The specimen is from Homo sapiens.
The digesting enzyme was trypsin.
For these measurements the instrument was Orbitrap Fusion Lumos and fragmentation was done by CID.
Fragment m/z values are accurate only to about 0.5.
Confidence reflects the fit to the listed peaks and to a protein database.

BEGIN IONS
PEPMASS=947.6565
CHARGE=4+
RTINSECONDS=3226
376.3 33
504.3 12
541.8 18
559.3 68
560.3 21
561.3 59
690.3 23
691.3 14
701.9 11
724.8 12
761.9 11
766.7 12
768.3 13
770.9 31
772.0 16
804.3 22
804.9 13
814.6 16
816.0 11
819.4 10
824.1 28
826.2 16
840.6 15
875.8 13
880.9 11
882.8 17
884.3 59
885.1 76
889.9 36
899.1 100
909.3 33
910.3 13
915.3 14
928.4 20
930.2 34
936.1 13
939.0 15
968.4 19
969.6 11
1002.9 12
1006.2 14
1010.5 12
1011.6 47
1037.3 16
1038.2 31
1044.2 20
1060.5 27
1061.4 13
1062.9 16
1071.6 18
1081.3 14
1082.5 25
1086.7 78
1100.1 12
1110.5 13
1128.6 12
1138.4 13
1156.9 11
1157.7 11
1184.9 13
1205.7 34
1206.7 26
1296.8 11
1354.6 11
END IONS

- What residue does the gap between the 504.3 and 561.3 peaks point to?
  Measured gap 57.0 versus residue mass 57.0: a match to glycine (G).

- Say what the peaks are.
  376.3 [y1+ +K[+229.1629]], 504.3 [y2+ +Q], 561.3 [y3+ +G], 690.3 [y4+ +E], 819.4 [y5+ +E], 701.9 [y10++], 1060.5 [y16++], 559.3 [b3+ +[+229.1629]-AEE], 968.4 [b7+], 770.9 [b12++], 884.3 [b14++ +QV], 1006.2 [b16++ +QD], 1071.6 [b17++ +M], 560.3 [b3+ 13C]

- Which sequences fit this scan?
  [+229.1629]-AEEPPSQLDQDTQVQDMDEGS[+79.9663]DDEEEGQK[+229.1629]
Match confidence: 0.98
Alternative assignments: none

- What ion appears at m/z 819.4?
  The annotation at m/z 819.4 is y5+, which stands for the last 5 residues (EEGQK), charge 1+.

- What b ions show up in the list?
  b3, b7, b12, b14, b16 and b17.